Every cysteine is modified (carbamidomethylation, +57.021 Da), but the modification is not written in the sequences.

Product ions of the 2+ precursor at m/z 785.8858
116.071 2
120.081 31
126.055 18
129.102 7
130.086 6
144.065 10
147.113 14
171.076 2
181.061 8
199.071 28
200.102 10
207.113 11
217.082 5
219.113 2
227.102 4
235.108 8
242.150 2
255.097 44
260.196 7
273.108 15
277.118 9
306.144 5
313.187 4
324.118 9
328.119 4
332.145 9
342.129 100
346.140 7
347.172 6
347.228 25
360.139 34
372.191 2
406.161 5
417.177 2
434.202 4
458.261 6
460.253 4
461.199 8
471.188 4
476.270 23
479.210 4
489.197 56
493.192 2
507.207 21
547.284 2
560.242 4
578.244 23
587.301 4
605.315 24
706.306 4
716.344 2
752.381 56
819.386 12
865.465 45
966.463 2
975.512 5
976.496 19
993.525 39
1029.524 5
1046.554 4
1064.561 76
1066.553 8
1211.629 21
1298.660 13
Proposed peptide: [+42.0106]-TESFAQLFEESLK
Certainty: 0.99
Runners-up: nothing close
PTMs: acetylation on the N-terminus | Molecular formula: C71H107N15O25 | Calculated mass: 1569.7563 Da | Mass error: +0.5 ppm | Explained intensity: 91% | Bonds covered: 12 of 12 | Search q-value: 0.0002
Ion assignments: 116.07 -> a1; 120.08 -> imm(F); 129.10 -> y1-H2O; 130.09 -> y1-NH3; 144.07 -> b1; 147.11 -> y1; 199.07 -> ES-H2O internal; 200.10 -> AQ internal; 207.11 -> SF-CO internal; 217.08 -> ES internal; 219.11 -> FA internal; 235.11 -> SF internal; 242.15 -> QL internal; 255.10 -> b2-H2O; 260.20 -> y2; 273.11 -> b2; 277.12 -> FE internal; 306.14 -> SFA internal; 313.19 -> AQL internal; 332.15 -> a3; 342.13 -> b3-H2O; 347.17 -> FAQ internal; 347.23 -> y3; 360.14 -> b3; 406.16 -> FEE internal; 434.20 -> SFAQ internal; 458.26 -> y4-H2O; 460.25 -> FAQL internal; 476.27 -> y4; 479.21 -> a4; 489.20 -> b4-H2O; 493.19 -> FEES internal; 507.21 -> b4; 578.24 -> b5; 587.30 -> y5-H2O; 605.32 -> y5; 706.31 -> b6; 752.38 -> y6; 819.39 -> b7; 865.47 -> y7; 966.46 -> b8; 975.51 -> y8-H2O; 976.50 -> y8-NH3; 993.53 -> y8; 1046.55 -> y9-H2O; 1064.56 -> y9; 1211.63 -> y10; 1298.66 -> y11

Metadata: Recorded for this sample: method: data-dependent acquisition. The peptides result from digestion with trypsin. The peptide ions were fragmented by HCD.